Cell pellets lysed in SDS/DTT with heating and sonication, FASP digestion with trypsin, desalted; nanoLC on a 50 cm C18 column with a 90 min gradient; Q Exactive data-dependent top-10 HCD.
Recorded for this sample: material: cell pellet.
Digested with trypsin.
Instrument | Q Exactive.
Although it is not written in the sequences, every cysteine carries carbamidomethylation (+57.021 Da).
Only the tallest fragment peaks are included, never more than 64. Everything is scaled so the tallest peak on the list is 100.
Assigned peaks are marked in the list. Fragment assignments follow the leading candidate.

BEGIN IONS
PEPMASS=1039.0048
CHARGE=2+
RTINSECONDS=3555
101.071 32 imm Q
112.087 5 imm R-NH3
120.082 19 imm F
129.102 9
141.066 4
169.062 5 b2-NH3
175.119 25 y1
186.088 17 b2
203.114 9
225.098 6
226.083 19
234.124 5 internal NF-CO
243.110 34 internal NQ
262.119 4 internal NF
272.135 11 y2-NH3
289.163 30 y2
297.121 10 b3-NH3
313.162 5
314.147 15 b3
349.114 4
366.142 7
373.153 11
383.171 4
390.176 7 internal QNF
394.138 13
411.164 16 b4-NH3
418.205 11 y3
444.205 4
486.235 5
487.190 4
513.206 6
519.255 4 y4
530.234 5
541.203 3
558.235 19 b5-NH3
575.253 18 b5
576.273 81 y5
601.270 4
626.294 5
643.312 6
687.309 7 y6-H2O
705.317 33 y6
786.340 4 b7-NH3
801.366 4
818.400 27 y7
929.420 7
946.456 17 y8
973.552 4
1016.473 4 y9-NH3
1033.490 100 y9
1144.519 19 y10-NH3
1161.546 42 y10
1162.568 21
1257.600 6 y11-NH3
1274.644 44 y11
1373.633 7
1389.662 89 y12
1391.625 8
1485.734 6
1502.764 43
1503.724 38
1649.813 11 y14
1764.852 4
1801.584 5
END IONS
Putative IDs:
1. ANQNFLDLQSQLEGTENR - firm
Chemical formula: C86H137N27O33; Error: +3.8 ppm; Intensity explained: 73%; Bonds covered: 16 of 17; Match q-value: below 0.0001; Observed mass: 2075.995 Da; Order taken from the database: A1-N2